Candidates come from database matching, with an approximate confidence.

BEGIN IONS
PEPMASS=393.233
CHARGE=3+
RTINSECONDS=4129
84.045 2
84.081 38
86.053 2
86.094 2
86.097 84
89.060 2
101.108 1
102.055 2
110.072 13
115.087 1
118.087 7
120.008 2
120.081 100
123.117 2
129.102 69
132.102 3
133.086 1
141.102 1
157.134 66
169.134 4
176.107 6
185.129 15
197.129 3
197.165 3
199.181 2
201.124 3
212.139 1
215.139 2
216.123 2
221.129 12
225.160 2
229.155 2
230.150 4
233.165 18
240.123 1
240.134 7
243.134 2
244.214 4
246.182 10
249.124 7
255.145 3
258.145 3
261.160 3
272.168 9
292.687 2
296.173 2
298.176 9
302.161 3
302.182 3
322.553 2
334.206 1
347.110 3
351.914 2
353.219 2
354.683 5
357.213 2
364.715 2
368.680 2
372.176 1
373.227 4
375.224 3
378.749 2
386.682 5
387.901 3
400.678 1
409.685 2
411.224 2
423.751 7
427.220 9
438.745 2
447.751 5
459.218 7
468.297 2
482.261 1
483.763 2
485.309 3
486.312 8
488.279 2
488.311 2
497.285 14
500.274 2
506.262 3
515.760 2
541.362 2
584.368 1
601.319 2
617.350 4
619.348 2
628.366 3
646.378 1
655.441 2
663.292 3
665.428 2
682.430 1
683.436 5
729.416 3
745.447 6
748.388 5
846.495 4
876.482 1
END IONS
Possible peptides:
- ALFTKELEKV (firm, 99%)
Modifications: none
Monoisotopic mass: 1176.6754 Da
Intensity explained: 64%
Cleavages seen: 8 of 9
Measured neutral mass: 1176.677 Da
Order not shown by the fragments: A1-L2
What each peak is: 84.045 (immonium E-H2O) | 84.081 (immonium K-NH3) | 86.097 (immonium L/I) | 101.108 (immonium K) | 102.055 (immonium E) | 118.087 (y1) | 120.081 (immonium F) | 157.134 (a2) | 185.129 (b2) | 212.139 (internal-TK-H2O) | 215.139 (internal-EL-CO) | 221.129 (internal-FT-CO) | 229.155 (y2-NH3) | 230.150 (internal-TK) | 233.165 (internal-LF-CO) | 240.134 (internal-KE-H2O) | 243.134 (internal-EL) | 246.182 (y2) | 249.124 (internal-FT) | 258.145 (internal-KE) | 261.160 (internal-LF) | 272.168 (b5-H2O^2+) | 357.213 (y3-H2O) | 364.715 (y6-NH3^2+) | 372.176 (internal-ELE) | 373.227 (y6^2+) | 375.224 (y3) | 423.751 (y7^2+) | 488.279 (y8-H2O^2+) | 488.311 (y4) | 497.285 (y8^2+) | 500.274 (internal-KELE) | 506.262 (internal-FTKE) | 617.350 (y5) | 745.447 (y6) | 846.495 (y7)

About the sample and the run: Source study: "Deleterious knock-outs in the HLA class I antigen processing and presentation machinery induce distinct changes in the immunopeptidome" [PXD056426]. The sample was sourced from Homo sapiens. The peptides went into the measurement without being digested by a protease. Which instrument and fragmentation? Q Exactive HF and HCD.